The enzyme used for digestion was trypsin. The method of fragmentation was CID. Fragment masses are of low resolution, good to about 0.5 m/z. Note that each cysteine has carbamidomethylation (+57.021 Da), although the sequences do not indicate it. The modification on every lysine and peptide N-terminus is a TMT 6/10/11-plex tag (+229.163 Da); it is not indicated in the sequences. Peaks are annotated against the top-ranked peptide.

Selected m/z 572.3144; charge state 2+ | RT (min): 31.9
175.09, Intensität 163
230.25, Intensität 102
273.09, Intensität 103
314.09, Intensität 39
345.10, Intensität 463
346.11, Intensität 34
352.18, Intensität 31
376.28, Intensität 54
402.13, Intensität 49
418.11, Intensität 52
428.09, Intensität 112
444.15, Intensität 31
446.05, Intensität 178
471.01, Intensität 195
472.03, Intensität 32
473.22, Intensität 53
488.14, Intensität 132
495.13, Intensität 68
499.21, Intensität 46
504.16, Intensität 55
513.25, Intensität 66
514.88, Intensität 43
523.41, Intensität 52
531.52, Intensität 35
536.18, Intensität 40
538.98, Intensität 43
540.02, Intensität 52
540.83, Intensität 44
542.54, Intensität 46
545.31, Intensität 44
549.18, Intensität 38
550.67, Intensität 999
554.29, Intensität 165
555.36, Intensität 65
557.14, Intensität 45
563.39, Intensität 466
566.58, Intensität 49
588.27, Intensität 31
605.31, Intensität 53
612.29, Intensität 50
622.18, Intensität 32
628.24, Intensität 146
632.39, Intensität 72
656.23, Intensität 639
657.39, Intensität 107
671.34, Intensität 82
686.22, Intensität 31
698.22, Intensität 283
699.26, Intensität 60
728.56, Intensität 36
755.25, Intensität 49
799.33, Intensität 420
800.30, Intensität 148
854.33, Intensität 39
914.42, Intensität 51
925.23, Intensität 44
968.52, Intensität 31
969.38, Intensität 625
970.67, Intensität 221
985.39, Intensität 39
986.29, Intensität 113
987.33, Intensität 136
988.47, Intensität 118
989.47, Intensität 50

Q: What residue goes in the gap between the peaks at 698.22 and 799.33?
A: Gap: 101.11 | Match: threonine (T) | Residue mass: 101.05

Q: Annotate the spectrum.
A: 175.09: y1; 273.09: y2-NH3; 345.10: b1; 418.11: a2; 428.09: b2-H2O; 446.05: b2; 488.14: y4; 563.39: p-H2O(2+); 628.24: a4; 656.23: b4; 657.39: b4 M+1; 698.22: y6; 699.26: y6 M+1; 799.33: y7; 800.30: y7 M+1; 854.33: b6; 969.38: b7

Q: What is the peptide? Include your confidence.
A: DTPIPTDR (prob. 95%)

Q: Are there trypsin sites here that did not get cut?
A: No.

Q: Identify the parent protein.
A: TBC domain-containing protein kinase-like protein (TBCK, Q8TEA7, Homo sapiens), residues 496 to 503 (not unique: other genes encoding it, 1).

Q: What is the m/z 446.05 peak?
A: The ion at m/z 446.05 is b2, corresponding to the first 2 residues (DT), charge 1+.

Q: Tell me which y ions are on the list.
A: y1, y4, y6 and y7.